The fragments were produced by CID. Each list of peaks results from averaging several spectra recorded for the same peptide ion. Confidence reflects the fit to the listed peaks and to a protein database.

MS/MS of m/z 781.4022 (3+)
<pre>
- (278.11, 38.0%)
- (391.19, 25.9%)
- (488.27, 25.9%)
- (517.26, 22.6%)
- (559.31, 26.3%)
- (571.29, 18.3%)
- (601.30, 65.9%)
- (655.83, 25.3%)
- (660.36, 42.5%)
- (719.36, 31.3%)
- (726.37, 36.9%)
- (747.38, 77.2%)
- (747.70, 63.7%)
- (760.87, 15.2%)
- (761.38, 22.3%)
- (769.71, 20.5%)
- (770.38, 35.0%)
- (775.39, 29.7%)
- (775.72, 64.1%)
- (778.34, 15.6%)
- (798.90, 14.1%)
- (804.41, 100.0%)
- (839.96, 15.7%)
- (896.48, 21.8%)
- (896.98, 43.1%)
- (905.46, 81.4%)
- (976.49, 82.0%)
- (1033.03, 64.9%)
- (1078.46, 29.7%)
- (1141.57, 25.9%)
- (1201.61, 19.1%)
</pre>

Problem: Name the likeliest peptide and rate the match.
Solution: {"YNIC(+57.02)NLIHLPAQTGSTAALER": "firm"}

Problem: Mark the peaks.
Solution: 488.27: y4; 559.31: y5 +A; 660.36: y6 +T; 804.41: y8 +GS; 905.46: y9 +T; 517.26: y10++ +Q; 1201.61: y12 +PA; 601.30: y12++; 726.37: y14++ +HL; 896.48: y17++ +NLI; 976.49: y18++ +C(+57.02); 1033.03: y19++ +I; 278.11: b2 +YN; 391.19: b3 +I; 778.34: b6 +C(+57.02)NL; 1141.57: b9 +IHL; 571.29: b9++; 719.36: b12++ +PAQ; 760.87: b13-H2O++; 775.39: p-H2O+++; 775.72: p-NH3+++; 761.38: b13-H2O++ 13C; 896.98: y17++ 13C

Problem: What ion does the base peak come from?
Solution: m/z: 804.41 | Ion: y8 | Description: the last 8 residues (GSTAALER), charge 1+

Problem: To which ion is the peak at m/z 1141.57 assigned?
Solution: Ion: b9. m/z: 1141.57. Corresponds to the first 9 residues (YNICNLIHL), charge 1+.

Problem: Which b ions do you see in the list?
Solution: b2, b3, b6, b9 and b12.

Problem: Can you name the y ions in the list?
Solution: y4, y5, y6, y8, y9, y10, y12, y14, y17, y18 and y19.